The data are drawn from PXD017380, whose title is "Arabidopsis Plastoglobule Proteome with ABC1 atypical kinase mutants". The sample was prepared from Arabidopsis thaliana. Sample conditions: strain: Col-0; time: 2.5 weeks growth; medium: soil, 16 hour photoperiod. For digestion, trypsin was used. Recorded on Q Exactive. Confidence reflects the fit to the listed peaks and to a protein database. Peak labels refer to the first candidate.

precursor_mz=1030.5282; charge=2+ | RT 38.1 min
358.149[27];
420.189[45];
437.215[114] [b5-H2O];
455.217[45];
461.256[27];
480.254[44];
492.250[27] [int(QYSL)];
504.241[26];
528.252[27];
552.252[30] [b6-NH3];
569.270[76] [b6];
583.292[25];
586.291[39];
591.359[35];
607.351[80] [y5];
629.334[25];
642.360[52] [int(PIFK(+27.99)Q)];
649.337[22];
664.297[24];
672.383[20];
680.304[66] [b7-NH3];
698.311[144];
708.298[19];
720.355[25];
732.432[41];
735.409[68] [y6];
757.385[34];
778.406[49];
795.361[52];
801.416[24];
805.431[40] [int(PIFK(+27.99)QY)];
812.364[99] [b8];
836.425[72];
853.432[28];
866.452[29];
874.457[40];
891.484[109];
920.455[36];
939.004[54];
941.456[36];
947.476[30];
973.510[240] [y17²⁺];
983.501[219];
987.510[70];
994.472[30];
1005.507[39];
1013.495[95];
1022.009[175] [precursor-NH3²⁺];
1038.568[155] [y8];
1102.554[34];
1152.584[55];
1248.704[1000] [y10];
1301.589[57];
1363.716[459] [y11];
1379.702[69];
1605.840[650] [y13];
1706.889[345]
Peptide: NPGSVNQDPIFK(+27.99)QYSLPK
Chance of being right: 90%
Alternative assignments: none found
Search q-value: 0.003